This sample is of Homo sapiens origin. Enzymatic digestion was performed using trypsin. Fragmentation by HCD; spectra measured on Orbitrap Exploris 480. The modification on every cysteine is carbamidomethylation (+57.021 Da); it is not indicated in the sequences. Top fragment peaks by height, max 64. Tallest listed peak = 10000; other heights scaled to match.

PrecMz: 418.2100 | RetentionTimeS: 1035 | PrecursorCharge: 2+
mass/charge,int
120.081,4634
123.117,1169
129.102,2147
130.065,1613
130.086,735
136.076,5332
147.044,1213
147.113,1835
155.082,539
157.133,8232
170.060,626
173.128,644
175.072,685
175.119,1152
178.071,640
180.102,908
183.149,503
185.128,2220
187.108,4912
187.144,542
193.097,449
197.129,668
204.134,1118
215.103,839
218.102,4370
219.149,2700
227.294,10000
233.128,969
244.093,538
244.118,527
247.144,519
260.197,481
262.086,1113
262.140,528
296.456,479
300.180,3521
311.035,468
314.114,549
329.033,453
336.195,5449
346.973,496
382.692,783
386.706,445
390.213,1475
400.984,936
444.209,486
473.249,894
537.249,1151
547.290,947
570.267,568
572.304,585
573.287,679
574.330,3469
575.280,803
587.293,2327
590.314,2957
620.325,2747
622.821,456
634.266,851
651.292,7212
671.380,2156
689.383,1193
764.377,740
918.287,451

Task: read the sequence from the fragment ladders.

The neutral mass of the precursor (m/z 418.2100, 2+) is 834.405 Da.

Starting from water plus a proton (19.018), the y series reads from the C-terminus:
y1 147.113: +128.095 = K
y2 204.134: +57.021 = G
y3 390.213: +186.079 = W
y4 537.249: +147.036 = M(+15.99)
y5 651.292: +114.043 = N
y6 764.377: +113.085 = L/I
Last y -> MH+ (whole peptide): 71.04 = A

The sequence assigned to this spectrum is ALNM[Oxidation]WGK, and its computed mass is 834.406 Da. Telling L from I takes more than these masses.

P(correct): 0.99
Ion assignments:
147.113  y1
204.134  y2
390.213  y3
537.249  y4
651.292  y5
764.377  y6
382.692  y6(2+)
185.128  b2
129.102  y1-18
130.086  y1-17
187.108  y2-17
473.249  y4-64
587.293  y5-64
634.266  y5-17
157.133  a2